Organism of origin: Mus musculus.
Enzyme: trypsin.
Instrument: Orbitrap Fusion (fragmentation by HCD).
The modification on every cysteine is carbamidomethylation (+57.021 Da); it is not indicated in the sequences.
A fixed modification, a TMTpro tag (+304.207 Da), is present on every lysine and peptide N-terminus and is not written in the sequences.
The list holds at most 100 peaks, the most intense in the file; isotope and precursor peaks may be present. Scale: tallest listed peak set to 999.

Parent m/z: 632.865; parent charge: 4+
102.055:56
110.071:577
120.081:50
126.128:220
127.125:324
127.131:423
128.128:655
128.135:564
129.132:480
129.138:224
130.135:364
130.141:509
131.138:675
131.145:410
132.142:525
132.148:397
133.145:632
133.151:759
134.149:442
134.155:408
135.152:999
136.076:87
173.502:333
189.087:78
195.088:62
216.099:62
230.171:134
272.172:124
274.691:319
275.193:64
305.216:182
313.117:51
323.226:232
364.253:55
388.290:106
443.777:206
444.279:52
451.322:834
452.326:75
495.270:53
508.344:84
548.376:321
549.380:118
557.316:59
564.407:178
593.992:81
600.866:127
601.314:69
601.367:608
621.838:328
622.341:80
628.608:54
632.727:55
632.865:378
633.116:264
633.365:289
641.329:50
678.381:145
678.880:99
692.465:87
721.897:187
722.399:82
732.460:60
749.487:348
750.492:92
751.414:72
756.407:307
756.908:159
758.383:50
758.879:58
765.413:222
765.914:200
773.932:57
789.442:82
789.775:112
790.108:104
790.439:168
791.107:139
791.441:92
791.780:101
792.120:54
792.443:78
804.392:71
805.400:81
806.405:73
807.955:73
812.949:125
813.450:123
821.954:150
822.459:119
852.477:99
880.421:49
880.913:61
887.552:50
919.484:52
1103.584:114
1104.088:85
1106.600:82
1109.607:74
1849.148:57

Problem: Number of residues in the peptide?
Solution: The peptide is 14 residues long.

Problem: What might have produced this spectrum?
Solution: SKCEELSSLHGQLK
Confidence: 0.99

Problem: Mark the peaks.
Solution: y1 +K (451.32); y2 +L (564.41); y3 +Q (692.47); y4 +G (749.49); y5^2 +H (443.78); b4^2 (557.32); b5^2 +E (621.84); b6^2 +L (678.38); b7^2 +S (721.90); b8^2 +S (765.41); b9^2 +L (821.95); b10^3 +H (593.99); y4-NH3 (732.46); b8-H2O^2 (756.41); b9-H2O^2 (812.95); a1 (364.25); precursor-NH3^4 (628.61); precursor^4 (632.87); Imm-E (102.06); Imm-H (110.07); whole tag (305.22); tag reporter (126.13); tag reporter (127.13); tag reporter (127.13); tag reporter (128.13); tag reporter (128.14); tag reporter (129.13); tag reporter (129.14); tag reporter (130.14); tag reporter (130.14); tag reporter (131.14); tag reporter (131.15); tag reporter (132.14); tag reporter (132.15); tag reporter (133.15); tag reporter (133.15); tag reporter (134.15); tag reporter (134.16); tag reporter (135.15); y5^2 iso1 (444.28); y1 iso1 (452.33); b5^2 iso1 (622.34); precursor^4 iso1 (633.12); precursor^4 iso2 (633.37); b6^2 iso1 (678.88); b7^2 iso1 (722.40); y4 iso1 (750.49); b8-H2O^2 iso1 (756.91); b8^2 iso1 (765.91); b9-H2O^2 iso1 (813.45); b9^2 iso1 (822.46)

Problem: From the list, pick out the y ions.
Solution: y1, y2, y3, y4 and y5.

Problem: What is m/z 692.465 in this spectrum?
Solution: The peak at m/z 692.465 is the ion y3, which here means the last 3 residues (QLK), charge 1+.

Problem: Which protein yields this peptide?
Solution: Ribosome-binding protein 1 (Rrbp1, Q99PL5), residues 1134 to 1147; it is shared, with other genes numbering 1.

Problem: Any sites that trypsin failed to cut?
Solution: 1 left uncut: after K2.